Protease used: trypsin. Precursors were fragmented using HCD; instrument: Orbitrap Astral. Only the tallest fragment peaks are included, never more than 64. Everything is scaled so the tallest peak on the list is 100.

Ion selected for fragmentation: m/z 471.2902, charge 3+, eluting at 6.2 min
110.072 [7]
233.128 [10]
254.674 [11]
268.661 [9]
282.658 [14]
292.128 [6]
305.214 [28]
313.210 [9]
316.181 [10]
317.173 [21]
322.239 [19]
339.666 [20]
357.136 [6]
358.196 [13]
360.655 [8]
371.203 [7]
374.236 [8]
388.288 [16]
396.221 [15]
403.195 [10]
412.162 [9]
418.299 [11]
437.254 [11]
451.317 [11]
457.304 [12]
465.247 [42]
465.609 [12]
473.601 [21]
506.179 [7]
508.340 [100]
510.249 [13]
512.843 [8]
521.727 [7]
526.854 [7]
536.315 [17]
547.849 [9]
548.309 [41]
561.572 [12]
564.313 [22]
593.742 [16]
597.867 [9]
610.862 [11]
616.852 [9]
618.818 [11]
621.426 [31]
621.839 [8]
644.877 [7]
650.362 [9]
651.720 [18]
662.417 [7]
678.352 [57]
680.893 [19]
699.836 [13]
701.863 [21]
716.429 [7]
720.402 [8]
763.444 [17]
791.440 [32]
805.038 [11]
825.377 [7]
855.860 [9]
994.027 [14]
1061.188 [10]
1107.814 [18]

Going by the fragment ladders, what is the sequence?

Converting the precursor at m/z 471.2902 (3+) to neutral mass gives 1410.849 Da.

Reading the y ions from the C-terminus, with water plus a proton (19.018) as the start:
y1 451.317: +432.299 = K(+304.21)
y2 508.340: +57.023 = G
y3 621.426: +113.086 = L/I
From the end of the y ladder to the whole peptide (MH+): 790.43 = a gap, left open

Stepping through the b ions from the N-terminus, beginning from a proton (1.007):
b1 465.247: +464.240 = C(+57.02) with the terminal +304.21
b2 564.313: +99.066 = V
b3 678.352: +114.039 = N
b4 791.440: +113.088 = L/I
Subtract the last b ion from the whole peptide (MH+, less water): 602.41 = a gap, left open

matched_peptide = [+304.2071]-C[+57.0215]VNLIGK[+304.2071]; calculated_mass = 1410.851 Da. The masses do not tell L from I, so that choice is not read from the ladders.

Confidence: almost certain
Fragment annotation:
* 451.317 = y1
* 508.340 = y2
* 254.674 = y2++
* 621.426 = y3
* 465.247 = b1
* 564.313 = b2
* 678.352 = b3
* 791.440 = b4
* 437.254 = a1
* 536.315 = a2
* 650.362 = a3
* 763.444 = a4
* 465.609 = precursor-NH3+++
* 305.214 = tag ion